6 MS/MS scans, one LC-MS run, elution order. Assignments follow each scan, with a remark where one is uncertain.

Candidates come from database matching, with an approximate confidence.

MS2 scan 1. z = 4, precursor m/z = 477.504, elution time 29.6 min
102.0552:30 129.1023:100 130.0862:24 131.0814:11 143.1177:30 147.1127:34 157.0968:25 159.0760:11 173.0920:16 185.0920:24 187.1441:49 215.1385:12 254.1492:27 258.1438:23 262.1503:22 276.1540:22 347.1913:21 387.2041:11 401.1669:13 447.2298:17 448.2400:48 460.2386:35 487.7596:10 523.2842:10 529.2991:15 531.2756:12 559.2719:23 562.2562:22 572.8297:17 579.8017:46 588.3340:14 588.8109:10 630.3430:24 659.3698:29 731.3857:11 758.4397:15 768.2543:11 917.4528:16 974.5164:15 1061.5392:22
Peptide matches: no reliable match

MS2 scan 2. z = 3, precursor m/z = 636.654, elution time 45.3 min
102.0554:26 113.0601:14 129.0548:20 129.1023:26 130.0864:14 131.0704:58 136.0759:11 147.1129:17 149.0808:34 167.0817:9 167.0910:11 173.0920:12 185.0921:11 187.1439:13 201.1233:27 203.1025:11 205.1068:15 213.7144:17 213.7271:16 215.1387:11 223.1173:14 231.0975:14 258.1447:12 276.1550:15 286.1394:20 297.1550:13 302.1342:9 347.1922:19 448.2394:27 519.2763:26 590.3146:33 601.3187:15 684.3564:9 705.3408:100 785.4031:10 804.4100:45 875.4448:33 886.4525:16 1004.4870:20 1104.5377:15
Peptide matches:
- TLK[Lactyl]GETTTEAVDAATAEK [moderate, 70%]
Explained peaks:
- imm(E), 102.06
- y1-H2O, 129.10
- y1-NH3, 130.09
- y1, 147.11
- int. AT, 173.09
- int. TT-H2O, 185.09
- a2, 187.14
- int. TT, 203.10
- b2, 215.14
- int. ET, 231.10
- y2-H2O, 258.14
- y2, 276.16
- int. AVD, 286.14
- int. TEA, 302.13
- y3, 347.19
- y4, 448.24
- y5, 519.28
- y6, 590.31
- b5, 601.32
- b6-H2O, 684.36
- y7, 705.34
- b7-H2O, 785.40
- y8, 804.41
- y9, 875.44
- b8-H2O, 886.45
- y10, 1004.49
- b10, 1104.54

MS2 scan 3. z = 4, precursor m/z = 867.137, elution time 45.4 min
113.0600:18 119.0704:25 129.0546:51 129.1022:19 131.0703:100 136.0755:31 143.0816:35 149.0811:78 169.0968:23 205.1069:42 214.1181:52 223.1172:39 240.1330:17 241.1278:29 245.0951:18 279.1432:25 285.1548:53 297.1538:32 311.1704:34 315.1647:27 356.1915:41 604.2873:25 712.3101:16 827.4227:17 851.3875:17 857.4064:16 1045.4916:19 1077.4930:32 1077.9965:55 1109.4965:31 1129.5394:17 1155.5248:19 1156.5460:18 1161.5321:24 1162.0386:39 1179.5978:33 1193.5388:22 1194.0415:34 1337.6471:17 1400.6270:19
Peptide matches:
- AAAAAAGGGYTAMPAPM[Dioxidation]SVYSHPAHAEQYPGGM[Oxidation]AR [very low, 15%]
- AAAAAAGGGYTAMPAPM[Dioxidation]SVYSHPAHAEQYP[Oxidation]GGMAR [very low, 10%]
- AAAAAAGGGYTAM[Oxidation]PAPM[Dioxidation]SVYSHPAHAEQYPGGMAR [very low, 5%]
- AAAAAAGGGYTAM[Oxidation]PAPMSVYSHPAHAEQYPGGM[Dioxidation]AR [very low, 5%]
Explained peaks, assuming the first:
- imm(Y), 136.08
- b2, 143.08
- b3, 214.12
- b4, 285.15
- b5, 356.19
- y6, 604.29
- b14, 1161.53
- y13, 1400.63

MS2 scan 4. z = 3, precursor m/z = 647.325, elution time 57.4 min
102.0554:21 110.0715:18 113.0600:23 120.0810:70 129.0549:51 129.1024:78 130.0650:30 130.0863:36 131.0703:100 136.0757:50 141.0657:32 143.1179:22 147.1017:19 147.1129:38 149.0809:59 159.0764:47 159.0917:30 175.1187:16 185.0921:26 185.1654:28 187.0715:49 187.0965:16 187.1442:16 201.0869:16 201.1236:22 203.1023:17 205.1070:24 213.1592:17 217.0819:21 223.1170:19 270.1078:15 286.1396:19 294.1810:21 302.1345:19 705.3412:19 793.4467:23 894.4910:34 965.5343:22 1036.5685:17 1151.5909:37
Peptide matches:
- GETTTEAVDAATAEK[Lactyl]VFK [very low, 30%]
Explained peaks:
- imm(E), 102.06
- imm(F), 120.08
- y1-H2O, 129.10
- y1-NH3, 130.09
- y1, 147.11
- a2, 159.08
- b2, 187.07
- b3-H2O, 270.11
- int. AVD, 286.14
- y2, 294.18
- int. TEA, 302.13
- y6, 793.45
- y7, 894.49
- y8, 965.53
- y9, 1036.57
- y10, 1151.59

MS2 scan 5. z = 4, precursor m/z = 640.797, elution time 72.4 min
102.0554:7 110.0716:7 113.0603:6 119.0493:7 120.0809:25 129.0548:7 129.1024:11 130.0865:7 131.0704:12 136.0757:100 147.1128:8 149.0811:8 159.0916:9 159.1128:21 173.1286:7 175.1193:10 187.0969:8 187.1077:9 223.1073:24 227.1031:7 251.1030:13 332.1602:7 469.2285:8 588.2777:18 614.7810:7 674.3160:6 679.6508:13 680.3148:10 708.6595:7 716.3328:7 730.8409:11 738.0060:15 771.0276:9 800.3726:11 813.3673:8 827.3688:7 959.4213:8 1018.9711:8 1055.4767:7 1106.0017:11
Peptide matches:
- YSVSSPNSLGVVPYLGGEQSYYR with a calcium ion in place of two protons (+37.947 Da); the site is not settled [low, 40%]
Explained peaks:
- imm(Y), 136.08
- int. SV-CO, 159.11
- y1, 175.12
- int. SV, 187.11
- a2, 223.11
- b2, 251.10
- b3-H2O, 332.16
- y4, 588.28
- y5, 716.33
- y14++, 813.37
- y18++, 1018.97
- y20++, 1106.00

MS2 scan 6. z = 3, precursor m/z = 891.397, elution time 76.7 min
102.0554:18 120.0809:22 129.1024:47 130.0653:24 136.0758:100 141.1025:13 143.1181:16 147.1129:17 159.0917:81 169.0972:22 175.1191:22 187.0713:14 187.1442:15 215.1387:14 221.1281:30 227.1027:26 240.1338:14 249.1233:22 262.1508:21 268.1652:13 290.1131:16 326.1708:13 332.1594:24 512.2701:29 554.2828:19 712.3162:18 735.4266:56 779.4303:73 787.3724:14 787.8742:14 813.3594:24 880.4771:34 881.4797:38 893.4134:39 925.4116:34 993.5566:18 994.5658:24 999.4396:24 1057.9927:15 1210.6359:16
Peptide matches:
- GSYWTLDPDSYNM[Oxidation]FEN[Deamidated]GSFLRR [low, 50%]
Explained peaks:
- imm(E), 102.06
- imm(F), 120.08
- imm(Y), 136.08
- imm(W), 159.09
- y1, 175.12
- b3-H2O, 290.11
- int. LDP, 326.17
- y6, 735.43
- y15-CH4SO++, 893.41
- y15++, 925.41

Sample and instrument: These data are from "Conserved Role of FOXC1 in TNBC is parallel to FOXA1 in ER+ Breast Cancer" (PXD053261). Sampled organism(s): Homo sapiens. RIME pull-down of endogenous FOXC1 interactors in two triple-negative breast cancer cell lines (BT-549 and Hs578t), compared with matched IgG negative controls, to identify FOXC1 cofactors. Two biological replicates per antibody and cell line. Experimental condition: strain: BT-549; material: cells (chromatin lysate); health: triple-negative breast cancer; medium: RPMI 1640 with 10% FBS; treatment: anti-FOXC1 pull-down; extract: RIME immunoprecipitation, on-bead tryptic digest. Protease used: trypsin. Instrument: Q Exactive HF (fragmentation by HCD).